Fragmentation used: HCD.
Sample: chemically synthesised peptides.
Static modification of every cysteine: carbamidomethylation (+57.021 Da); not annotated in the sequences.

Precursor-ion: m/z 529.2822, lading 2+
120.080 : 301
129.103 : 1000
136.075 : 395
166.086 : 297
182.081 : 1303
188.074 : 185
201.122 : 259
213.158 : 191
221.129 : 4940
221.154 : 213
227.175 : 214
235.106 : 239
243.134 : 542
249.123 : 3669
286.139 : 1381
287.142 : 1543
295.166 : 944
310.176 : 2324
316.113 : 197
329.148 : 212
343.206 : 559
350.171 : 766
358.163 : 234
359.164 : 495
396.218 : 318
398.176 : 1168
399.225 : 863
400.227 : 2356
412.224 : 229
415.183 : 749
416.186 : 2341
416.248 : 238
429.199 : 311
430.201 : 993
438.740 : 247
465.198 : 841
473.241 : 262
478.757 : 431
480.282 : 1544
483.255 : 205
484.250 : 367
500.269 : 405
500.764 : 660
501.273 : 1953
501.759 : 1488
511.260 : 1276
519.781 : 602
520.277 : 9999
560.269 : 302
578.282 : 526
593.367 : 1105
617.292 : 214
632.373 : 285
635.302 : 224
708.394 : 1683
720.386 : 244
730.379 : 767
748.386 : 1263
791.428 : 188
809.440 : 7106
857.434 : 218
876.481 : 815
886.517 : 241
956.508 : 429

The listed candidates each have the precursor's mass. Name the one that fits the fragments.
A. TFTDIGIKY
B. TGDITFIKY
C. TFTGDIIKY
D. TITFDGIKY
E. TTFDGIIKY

TFTDIGIKY, labeled A.

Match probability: 0.99
Peak identities:
520.277 → precursor-18^2+
809.440 → y7
221.129 → a2
249.123 → b2
310.176 → y2
708.394 → y6
480.282 → y4
286.139 → internal-DIG
182.081 → y1
748.386 → b7
593.367 → y5
399.225 → internal-DIGI
465.198 → b4
876.481 → b8
730.379 → b7-18
350.171 → b3
578.282 → b5
478.757 → y8^2+
956.508 → y8
136.075 → Imm-Y
396.218 → y7-18^2+
560.269 → b5-18
120.080 → Imm-F
438.740 → b8^2+
635.302 → b6
617.292 → b6-18
791.428 → y7-18